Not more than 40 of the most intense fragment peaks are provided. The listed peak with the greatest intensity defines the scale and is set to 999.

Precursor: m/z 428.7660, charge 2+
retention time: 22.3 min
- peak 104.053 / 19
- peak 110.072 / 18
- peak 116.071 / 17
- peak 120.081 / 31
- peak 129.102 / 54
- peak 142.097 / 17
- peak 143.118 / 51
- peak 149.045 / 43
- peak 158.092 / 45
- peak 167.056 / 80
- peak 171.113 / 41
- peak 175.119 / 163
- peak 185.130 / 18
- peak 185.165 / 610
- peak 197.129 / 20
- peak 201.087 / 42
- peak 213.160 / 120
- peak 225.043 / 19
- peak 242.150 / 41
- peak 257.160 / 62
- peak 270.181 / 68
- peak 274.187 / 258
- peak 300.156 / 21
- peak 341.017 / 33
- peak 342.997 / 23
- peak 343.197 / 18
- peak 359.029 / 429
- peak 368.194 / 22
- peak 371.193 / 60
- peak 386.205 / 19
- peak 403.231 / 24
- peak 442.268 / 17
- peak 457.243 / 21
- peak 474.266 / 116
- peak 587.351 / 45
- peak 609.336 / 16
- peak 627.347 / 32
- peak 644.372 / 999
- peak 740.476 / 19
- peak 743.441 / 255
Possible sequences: {"IVGLAEVR": "secure"}
Formula: C38H69N11O11
Theoretical neutral mass: 855.5178 Da
Error: -0.4 ppm
Explained intensity: 78%
Neutral mass: 855.517 Da
Assignments:
mz,ion
143.118,int. GL-CO
158.092,y1-NH3
171.113,int. GL
175.119,y1
185.130,int. LA
185.165,a2
201.087,int. AE
213.160,b2
242.150,int. GLA
257.160,y2-NH3
270.181,b3
274.187,y2
300.156,int. AEV
371.193,int. GLAE
386.205,y3-NH3
403.231,y3
457.243,y4-NH3
474.266,y4
587.351,y5
627.347,y6-NH3
644.372,y6
743.441,y7

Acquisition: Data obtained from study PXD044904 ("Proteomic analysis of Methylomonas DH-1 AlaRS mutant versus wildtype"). The sample under study is from Methylomonas sp. Sample conditions: strain: DH-1; material: cells; medium: nitrate mineral salts medium with 20% methane. Proteins were cut into peptides with trypsin. The instrument in this experiment was Q Exactive Plus; ions were fragmented by HCD.